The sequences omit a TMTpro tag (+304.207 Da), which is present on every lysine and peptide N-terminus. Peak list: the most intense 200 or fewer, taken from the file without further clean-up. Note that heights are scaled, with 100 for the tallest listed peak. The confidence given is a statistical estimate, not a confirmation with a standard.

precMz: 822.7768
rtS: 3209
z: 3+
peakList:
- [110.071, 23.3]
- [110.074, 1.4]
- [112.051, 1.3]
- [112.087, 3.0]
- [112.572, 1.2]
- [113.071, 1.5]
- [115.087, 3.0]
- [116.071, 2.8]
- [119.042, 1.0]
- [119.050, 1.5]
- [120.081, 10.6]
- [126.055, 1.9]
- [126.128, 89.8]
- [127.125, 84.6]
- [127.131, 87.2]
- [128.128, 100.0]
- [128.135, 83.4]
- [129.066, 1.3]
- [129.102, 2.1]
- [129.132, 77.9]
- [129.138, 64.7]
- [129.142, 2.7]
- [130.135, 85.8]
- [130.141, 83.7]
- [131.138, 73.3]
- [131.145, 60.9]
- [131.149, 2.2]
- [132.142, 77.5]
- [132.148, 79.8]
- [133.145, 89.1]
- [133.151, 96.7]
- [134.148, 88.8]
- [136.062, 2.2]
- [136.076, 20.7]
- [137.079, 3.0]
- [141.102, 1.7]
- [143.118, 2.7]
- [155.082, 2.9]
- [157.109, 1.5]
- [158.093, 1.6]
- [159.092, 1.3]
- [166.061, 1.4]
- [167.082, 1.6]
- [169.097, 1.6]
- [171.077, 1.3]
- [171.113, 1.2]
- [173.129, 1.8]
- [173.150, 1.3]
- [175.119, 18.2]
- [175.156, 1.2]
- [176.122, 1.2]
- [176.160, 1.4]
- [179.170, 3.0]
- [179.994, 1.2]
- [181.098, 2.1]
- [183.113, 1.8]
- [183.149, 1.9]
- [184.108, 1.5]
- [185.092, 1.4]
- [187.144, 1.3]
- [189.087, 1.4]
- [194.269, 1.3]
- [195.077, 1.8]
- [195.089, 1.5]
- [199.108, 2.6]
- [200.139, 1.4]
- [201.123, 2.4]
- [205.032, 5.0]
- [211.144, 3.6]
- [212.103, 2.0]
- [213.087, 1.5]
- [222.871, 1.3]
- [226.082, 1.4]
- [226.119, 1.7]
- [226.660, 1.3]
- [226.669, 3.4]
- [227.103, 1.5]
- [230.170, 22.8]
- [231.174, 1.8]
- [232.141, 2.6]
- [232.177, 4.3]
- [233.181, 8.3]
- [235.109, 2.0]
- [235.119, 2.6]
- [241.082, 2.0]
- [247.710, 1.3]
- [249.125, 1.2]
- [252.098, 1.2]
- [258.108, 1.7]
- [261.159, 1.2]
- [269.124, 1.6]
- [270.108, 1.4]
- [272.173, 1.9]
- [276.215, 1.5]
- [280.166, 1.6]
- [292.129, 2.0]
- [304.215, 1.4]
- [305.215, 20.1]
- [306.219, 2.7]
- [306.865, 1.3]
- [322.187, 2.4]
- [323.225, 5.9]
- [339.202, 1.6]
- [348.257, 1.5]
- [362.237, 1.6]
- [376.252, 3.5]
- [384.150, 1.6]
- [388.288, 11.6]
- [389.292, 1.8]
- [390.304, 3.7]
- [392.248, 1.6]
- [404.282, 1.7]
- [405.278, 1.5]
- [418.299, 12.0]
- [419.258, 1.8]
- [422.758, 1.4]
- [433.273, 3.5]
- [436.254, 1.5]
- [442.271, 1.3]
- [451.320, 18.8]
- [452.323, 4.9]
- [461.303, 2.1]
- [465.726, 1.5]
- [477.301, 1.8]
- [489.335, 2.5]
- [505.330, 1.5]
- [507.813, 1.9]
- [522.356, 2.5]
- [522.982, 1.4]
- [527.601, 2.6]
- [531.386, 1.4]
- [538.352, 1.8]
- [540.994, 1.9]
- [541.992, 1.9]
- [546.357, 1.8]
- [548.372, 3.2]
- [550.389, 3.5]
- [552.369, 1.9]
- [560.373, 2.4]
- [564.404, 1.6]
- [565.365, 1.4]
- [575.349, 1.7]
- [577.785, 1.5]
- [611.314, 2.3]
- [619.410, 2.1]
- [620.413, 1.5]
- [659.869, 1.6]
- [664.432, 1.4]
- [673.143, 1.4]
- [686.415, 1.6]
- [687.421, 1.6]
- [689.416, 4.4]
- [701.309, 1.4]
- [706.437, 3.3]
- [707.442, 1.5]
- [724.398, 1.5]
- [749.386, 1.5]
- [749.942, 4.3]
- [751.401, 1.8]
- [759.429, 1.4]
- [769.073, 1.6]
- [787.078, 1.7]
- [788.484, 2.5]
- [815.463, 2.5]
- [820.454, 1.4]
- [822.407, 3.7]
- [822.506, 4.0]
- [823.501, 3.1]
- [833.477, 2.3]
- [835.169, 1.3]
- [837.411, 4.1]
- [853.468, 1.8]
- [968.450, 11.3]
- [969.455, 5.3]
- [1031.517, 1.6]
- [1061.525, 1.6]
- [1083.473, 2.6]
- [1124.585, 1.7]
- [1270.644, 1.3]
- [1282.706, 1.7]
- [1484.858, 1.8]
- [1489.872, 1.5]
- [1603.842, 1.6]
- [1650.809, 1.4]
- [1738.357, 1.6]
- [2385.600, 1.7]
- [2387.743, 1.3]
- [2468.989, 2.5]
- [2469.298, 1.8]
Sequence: LAAEVYKDMPETSFTR
ID confidence: secure, 99%
Lower-ranked matches: n/a
Molecular formula: C98[13C]14H178N22[15N]4O33S; Backbone bonds with an ion: 10 of 15; From protein: Afadin (AFDN, P55196); Protein positions: 198-213; Protein's organism: Homo sapiens; Residues whose order the peaks leave open: Y6-K7, P10-E11, T12-T15
Assigned peaks: R-NH3 immonium = 112.087, F immonium = 120.081, reporter = 126.128, reporter = 127.125, reporter = 127.131, reporter = 128.128, reporter = 128.135, reporter = 129.132, reporter = 129.138, reporter = 129.142, reporter = 130.135, reporter = 130.141, reporter = 131.138, reporter = 131.145, reporter = 131.149, reporter = 132.142, reporter = 132.148, reporter = 133.145, reporter = 133.151, reporter = 134.148, Y immonium = 136.076, Y immonium iso1 = 137.079, y1-H2O = 157.109, y1-NH3 = 158.093, y1 = 175.119, y1 iso1 = 176.122, cleaved tag = 305.215, cleaved tag iso1 = 306.219, a1 = 390.304, b1 = 418.299, b2 = 489.335, b3 = 560.373, y5 = 611.314, b4 = 689.416, y10-H2O++ = 749.386, b8++ = 749.942, b5 = 788.484, b9++ = 815.463, y7 = 837.411, y8 = 968.450, y8 iso1 = 969.455, y9 = 1083.473

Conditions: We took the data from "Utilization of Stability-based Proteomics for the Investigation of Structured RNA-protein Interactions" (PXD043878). The sample was prepared from Homo sapiens. Conditions of this sample: strain: LNCaP; material: nuclear lysate. The protease here was trypsin. Data were collected with HCD fragmentation on Orbitrap Exploris 480.